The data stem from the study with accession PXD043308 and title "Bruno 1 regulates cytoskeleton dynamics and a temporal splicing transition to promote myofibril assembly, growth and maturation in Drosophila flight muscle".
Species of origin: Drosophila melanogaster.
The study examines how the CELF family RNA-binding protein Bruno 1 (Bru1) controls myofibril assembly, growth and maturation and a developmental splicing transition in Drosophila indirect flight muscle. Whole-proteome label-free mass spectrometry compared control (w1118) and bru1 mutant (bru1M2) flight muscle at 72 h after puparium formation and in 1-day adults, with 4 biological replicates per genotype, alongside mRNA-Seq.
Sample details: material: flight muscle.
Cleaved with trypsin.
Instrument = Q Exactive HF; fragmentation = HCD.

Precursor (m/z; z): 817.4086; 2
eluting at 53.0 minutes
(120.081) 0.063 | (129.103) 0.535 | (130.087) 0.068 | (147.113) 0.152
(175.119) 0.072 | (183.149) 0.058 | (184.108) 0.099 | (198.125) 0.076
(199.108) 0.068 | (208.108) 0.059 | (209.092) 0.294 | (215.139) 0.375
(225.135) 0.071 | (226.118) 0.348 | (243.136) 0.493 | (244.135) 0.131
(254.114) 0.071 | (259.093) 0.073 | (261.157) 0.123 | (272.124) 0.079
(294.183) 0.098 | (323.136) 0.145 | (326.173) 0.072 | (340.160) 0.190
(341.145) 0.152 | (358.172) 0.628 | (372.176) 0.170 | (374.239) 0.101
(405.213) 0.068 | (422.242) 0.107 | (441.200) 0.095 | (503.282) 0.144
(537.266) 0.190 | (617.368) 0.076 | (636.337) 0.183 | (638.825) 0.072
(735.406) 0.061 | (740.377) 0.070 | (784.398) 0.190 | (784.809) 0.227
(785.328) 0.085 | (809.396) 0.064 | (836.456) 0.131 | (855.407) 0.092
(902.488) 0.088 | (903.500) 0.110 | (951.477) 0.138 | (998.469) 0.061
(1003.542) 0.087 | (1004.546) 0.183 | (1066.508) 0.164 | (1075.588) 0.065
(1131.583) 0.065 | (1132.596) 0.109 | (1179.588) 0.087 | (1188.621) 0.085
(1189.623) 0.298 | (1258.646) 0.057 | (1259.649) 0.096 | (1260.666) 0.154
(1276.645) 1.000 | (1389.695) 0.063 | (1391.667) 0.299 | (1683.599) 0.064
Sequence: NKDPLN[+0.9840]DTVVDQFK - 99%
Modified residues: deamidation on N6
Share of listed intensity explained: 51%
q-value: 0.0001
Observed mass: 1632.803 Da
Order taken from the database: N1-K2
Identified fragments:
(120.081) 0.063 "imm(F)" | (129.103) 0.535 "y1-H2O" | (130.087) 0.068 "y1-NH3" | (147.113) 0.152 "y1"
(175.119) 0.072 "unknown" | (183.149) 0.058 "unknown" | (184.108) 0.099 "unknown" | (198.125) 0.076 "unknown"
(199.108) 0.068 "unknown" | (208.108) 0.059 "unknown" | (209.092) 0.294 "unknown" | (215.139) 0.375 "unknown"
(225.135) 0.071 "b2-H2O" | (226.118) 0.348 "b2-NH3" | (243.136) 0.493 "unknown" | (244.135) 0.131 "unknown"
(254.114) 0.071 "unknown" | (259.093) 0.073 "unknown" | (261.157) 0.123 "unknown" | (272.124) 0.079 "unknown"
(294.183) 0.098 "y2" | (323.136) 0.145 "unknown" | (326.173) 0.072 "internal-DPL" | (340.160) 0.190 "b3-H2O"
(341.145) 0.152 "b3-NH3" | (358.172) 0.628 "b3" | (372.176) 0.170 "unknown" | (374.239) 0.101 "unknown"
(405.213) 0.068 "y3-NH3" | (422.242) 0.107 "y3" | (441.200) 0.095 "b8-H2O^2" | (503.282) 0.144 "unknown"
(537.266) 0.190 "y4" | (617.368) 0.076 "unknown" | (636.337) 0.183 "y5" | (638.825) 0.072 "y11^2"
(735.406) 0.061 "y6" | (740.377) 0.070 "unknown" | (784.398) 0.190 "unknown" | (784.809) 0.227 "unknown"
(785.328) 0.085 "unknown" | (809.396) 0.064 "unknown" | (836.456) 0.131 "y7" | (855.407) 0.092 "unknown"
(902.488) 0.088 "unknown" | (903.500) 0.110 "unknown" | (951.477) 0.138 "y8" | (998.469) 0.061 "b9"
(1003.542) 0.087 "unknown" | (1004.546) 0.183 "unknown" | (1066.508) 0.164 "y9" | (1075.588) 0.065 "unknown"
(1131.583) 0.065 "unknown" | (1132.596) 0.109 "unknown" | (1179.588) 0.087 "y10" | (1188.621) 0.085 "unknown"
(1189.623) 0.298 "unknown" | (1258.646) 0.057 "y11-H2O" | (1259.649) 0.096 "unknown" | (1260.666) 0.154 "unknown"
(1276.645) 1.000 "y11" | (1389.695) 0.063 "unknown" | (1391.667) 0.299 "y12" | (1683.599) 0.064 "unknown"